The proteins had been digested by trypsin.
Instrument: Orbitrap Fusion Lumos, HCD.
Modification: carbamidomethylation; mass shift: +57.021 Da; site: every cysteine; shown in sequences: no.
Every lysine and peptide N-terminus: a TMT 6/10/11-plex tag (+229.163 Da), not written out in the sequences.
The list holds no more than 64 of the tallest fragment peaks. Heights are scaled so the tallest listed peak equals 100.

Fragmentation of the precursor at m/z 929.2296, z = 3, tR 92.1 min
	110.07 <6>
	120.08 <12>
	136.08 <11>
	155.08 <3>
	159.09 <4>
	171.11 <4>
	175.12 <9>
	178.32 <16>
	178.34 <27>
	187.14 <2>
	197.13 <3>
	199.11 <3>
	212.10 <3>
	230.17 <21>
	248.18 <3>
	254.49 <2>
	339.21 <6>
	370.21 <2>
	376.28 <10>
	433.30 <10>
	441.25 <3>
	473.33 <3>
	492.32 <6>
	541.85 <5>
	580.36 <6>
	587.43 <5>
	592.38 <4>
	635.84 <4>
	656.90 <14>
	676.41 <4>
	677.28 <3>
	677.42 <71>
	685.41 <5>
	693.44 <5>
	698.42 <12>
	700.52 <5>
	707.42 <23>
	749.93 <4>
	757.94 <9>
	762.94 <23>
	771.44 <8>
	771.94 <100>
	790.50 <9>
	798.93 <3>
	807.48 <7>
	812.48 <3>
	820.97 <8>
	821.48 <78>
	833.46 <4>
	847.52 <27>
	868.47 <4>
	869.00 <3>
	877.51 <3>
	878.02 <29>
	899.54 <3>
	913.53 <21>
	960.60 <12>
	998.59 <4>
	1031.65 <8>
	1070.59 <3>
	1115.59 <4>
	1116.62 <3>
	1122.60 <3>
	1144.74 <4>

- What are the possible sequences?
  KLPGEVTETEVIALGLPFGK
Confidence: 99%

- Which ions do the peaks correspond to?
  120.08,F immonium
155.08,PG internal
171.11,LG internal
230.17,cleaved tag
339.21,y4++
376.28,y1+
433.30,y2+
492.32,b5++
541.85,b6++
580.36,y3+
587.43,b1+
592.38,b7++
656.90,b8++
677.42,y4+
698.42,b9-H2O++
700.52,b2+
707.42,b9++
762.94,b10-H2O++
771.94,b10++
790.50,y5+
812.48,b11-H2O++
821.48,b11++
847.52,y6+
878.02,b12++
913.53,b13++
960.60,y7+
998.59,b15++
1031.65,y8+
1144.74,y9+

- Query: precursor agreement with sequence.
  Theoretical m/z = 929.2276, thus error = +2.2 ppm.